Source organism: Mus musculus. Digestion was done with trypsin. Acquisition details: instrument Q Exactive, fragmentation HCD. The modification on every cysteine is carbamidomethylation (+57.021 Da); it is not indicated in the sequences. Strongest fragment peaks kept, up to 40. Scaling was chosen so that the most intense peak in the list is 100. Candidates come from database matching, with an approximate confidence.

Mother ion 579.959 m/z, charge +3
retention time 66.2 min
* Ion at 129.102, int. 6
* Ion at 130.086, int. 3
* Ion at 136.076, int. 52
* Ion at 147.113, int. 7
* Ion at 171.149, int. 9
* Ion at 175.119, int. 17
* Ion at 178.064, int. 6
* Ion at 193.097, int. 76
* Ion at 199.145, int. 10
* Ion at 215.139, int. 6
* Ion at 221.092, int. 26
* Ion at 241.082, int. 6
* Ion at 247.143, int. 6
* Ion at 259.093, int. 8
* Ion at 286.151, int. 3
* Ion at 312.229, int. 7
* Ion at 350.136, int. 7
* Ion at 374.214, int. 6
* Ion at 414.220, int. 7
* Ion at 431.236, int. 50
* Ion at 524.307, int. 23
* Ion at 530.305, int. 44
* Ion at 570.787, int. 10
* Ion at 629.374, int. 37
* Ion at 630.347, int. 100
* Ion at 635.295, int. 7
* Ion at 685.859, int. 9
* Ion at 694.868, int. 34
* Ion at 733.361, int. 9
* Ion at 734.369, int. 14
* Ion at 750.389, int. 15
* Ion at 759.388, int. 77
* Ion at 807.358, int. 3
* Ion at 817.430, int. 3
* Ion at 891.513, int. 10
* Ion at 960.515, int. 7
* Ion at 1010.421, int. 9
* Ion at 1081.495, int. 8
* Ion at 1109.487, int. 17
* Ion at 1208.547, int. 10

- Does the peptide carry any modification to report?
  No, none to report.

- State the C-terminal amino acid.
  Arginine, i.e. R.

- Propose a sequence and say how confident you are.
  GYEEPDRYVVVGAQR [0.99]

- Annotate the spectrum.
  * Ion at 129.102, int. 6 [unassigned]
* Ion at 130.086, int. 3 [unassigned]
* Ion at 136.076, int. 52 [imm Y]
* Ion at 147.113, int. 7 [unassigned]
* Ion at 171.149, int. 9 [int VV-CO]
* Ion at 175.119, int. 17 [y1]
* Ion at 178.064, int. 6 [unassigned]
* Ion at 193.097, int. 76 [a2]
* Ion at 199.145, int. 10 [int VV]
* Ion at 215.139, int. 6 [unassigned]
* Ion at 221.092, int. 26 [b2]
* Ion at 241.082, int. 6 [int EE-H2O]
* Ion at 247.143, int. 6 [unassigned]
* Ion at 259.093, int. 8 [int EE]
* Ion at 286.151, int. 3 [y2-NH3]
* Ion at 312.229, int. 7 [unassigned]
* Ion at 350.136, int. 7 [b3]
* Ion at 374.214, int. 6 [y3]
* Ion at 414.220, int. 7 [unassigned]
* Ion at 431.236, int. 50 [y4]
* Ion at 524.307, int. 23 [y9++]
* Ion at 530.305, int. 44 [y5]
* Ion at 570.787, int. 10 [unassigned]
* Ion at 629.374, int. 37 [y6]
* Ion at 630.347, int. 100 [y11++]
* Ion at 635.295, int. 7 [unassigned]
* Ion at 685.859, int. 9 [y12-H2O++]
* Ion at 694.868, int. 34 [y12++]
* Ion at 733.361, int. 9 [unassigned]
* Ion at 734.369, int. 14 [unassigned]
* Ion at 750.389, int. 15 [y13-H2O++]
* Ion at 759.388, int. 77 [y13++]
* Ion at 807.358, int. 3 [unassigned]
* Ion at 817.430, int. 3 [unassigned]
* Ion at 891.513, int. 10 [y8]
* Ion at 960.515, int. 7 [unassigned]
* Ion at 1010.421, int. 9 [b8]
* Ion at 1081.495, int. 8 [a9]
* Ion at 1109.487, int. 17 [b9]
* Ion at 1208.547, int. 10 [unassigned]

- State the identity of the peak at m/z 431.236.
  It is y4 at m/z 431.236: the last 4 residues (GAQR), charge 1+.

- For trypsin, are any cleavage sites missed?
  1 missed: after R7.